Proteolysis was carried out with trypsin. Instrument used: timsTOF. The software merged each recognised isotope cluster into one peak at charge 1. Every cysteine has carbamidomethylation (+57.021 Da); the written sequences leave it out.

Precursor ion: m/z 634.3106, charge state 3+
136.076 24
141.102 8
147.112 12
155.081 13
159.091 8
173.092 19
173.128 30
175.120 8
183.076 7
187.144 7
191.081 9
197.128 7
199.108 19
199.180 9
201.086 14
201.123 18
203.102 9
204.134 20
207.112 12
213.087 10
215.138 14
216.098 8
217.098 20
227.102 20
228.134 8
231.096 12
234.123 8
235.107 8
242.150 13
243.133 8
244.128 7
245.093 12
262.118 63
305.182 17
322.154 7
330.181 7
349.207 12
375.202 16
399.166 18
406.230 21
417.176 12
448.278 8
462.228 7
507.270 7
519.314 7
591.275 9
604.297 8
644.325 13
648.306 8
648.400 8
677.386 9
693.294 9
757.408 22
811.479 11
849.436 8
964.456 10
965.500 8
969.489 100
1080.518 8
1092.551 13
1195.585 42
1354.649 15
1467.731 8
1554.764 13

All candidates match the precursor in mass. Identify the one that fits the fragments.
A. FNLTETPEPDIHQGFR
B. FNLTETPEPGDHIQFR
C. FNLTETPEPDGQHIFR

FNLTETPEPDIHQGFR, choice A. b and y ions that find a matching peak: 8 for A, 5 for B and 6 for C.

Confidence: 0.99
Annotation:
969.489  y8
262.118  b2
1195.585  y10
757.408  y6
375.202  b3
644.325  y5
245.093  b2-NH3
234.123  a2
1080.518  y9-H2O
175.120  y1
648.306  internal-PDIHQG
507.270  y4